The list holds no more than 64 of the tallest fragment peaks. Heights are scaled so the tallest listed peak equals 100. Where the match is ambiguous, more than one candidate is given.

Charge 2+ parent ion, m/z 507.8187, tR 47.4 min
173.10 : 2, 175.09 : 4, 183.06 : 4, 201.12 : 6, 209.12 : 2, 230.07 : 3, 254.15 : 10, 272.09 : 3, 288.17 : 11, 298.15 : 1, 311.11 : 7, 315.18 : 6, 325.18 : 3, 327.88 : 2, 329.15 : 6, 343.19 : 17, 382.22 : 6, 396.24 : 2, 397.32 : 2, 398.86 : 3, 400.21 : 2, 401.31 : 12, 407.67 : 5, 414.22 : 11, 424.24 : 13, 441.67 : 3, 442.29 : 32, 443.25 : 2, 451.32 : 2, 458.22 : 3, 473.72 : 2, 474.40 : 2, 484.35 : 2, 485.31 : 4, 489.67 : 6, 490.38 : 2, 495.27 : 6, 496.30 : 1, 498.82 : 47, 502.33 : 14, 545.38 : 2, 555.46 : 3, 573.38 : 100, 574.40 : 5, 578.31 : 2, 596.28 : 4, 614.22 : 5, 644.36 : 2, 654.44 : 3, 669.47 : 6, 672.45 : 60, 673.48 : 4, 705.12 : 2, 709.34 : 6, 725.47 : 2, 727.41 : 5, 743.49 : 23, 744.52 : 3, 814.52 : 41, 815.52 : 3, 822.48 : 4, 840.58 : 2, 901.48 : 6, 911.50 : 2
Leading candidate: LSAAVATILR (99%)
PTMs: none
Calculated monoisotopic mass: 1013.6233 Da
Precursor error: -0.5 ppm
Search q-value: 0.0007
Precursor neutral mass: 1013.623 Da
Order not fixed by the main ion series: none
Identified fragments: y1 at 175.09 | y2 at 288.17 | y3 at 401.31 | y4 at 502.33 | y5 at 573.38 | y6 at 672.45 | y7 at 743.49 | y8 at 814.52 | y9 at 901.48 | b2 at 201.12 | b3 at 272.09 | b4 at 343.19 | b5 at 442.29 | b8 at 727.41 | b9 at 840.58 | y5-H2O at 555.46 | y6-H2O at 654.44 | y7-H2O at 725.47 | b2-H2O at 183.06 | b3-H2O at 254.15 | b4-H2O at 325.18 | b5-H2O at 424.24 | b6-H2O at 495.27 | b7-H2O at 596.28 | b8-H2O at 709.34 | b9-H2O at 822.48 | a2 at 173.10 | a4 at 315.18 | a5 at 414.22 | p-H2O 2+ at 498.82 | b5 13C at 443.25 | b6-H2O 13C at 496.30 | y5 13C at 574.40 | y6 13C at 673.48 | y7 13C at 744.52 | y8 13C at 815.52

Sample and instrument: Proteolysis: trypsin. The measurements used LTQ Orbitrap Velos as the mass spectrometer and CID for fragmentation. Fragment tolerance: 0.5 m/z.